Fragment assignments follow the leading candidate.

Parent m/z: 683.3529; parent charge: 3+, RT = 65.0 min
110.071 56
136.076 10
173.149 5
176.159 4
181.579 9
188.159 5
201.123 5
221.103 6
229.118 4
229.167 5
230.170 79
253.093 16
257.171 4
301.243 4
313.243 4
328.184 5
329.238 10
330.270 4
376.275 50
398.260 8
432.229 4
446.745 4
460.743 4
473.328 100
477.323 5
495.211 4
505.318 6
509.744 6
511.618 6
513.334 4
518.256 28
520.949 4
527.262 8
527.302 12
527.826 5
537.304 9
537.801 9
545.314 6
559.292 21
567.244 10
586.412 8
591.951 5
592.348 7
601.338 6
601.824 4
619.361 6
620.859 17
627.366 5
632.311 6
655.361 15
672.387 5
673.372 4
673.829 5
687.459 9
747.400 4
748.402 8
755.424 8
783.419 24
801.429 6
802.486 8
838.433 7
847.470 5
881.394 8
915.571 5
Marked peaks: immonium H = 110.071 | internal DI-CO = 201.123 | internal DI = 229.118 | cleaved tag = 230.170 | internal HD = 253.093 | a1 = 301.243 | b1 = 329.238 | y1 = 376.275 | b2-H3PO4 = 398.260 | b6-H3PO4 2+ = 460.743 | y2 = 473.328 | b7-H3PO4 2+ = 518.256 | b3-H3PO4 = 527.302 | b7 2+ = 567.244 | y3 = 586.412 | b9-H3PO4 2+ = 632.311 | b4-H3PO4 = 655.361 | y4 = 687.459 | b5-H3PO4 = 783.419 | y5 = 802.486 | b5 = 881.394 | y6 = 915.571
Proposed peptide: (tmt)-VS(ph)EQQHDIDTLPK(tmt)
Probability correct: 0.99
Mods: a TMT 6/10/11-plex tag on the N-terminus, phosphorylation on S2 and a TMT 6/10/11-plex tag on K13
Chemical formula: C80[13C]8H145N20[15N]2O31P
Monoisotopic mass: 2047.0393 Da
Mass error: -1.2 ppm
Intensity explained: 64%
From protein: ethanolamine-phosphate cytidylyltransferase (PF3D7_1347700, Q8IDM2)
Residues: 363-375
Protein's organism: Plasmodium falciparum
Observed mass: 2047.037 Da

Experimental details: Material from Plasmodium falciparum 3D7 was analysed. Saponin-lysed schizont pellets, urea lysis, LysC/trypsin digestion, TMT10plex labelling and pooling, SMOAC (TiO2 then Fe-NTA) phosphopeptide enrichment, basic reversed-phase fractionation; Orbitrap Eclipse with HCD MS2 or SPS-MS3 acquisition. Sample details: strain: 3D7 DiCre PP7-HA:loxP; material: schizonts (saponin-lysed parasite pellet); medium: RPMI 1640 with Albumax II in human erythrocytes; extract: SMOAC phosphopeptide enrichment, basic reversed-phase fractionation; tmt channels: vehicle (DMSO) vs rapamycin-induced PP7 disruption, 5 each; fraction: fraction 4. Proteins were digested with trypsin. Fragmentation: HCD; instrument: Orbitrap Eclipse.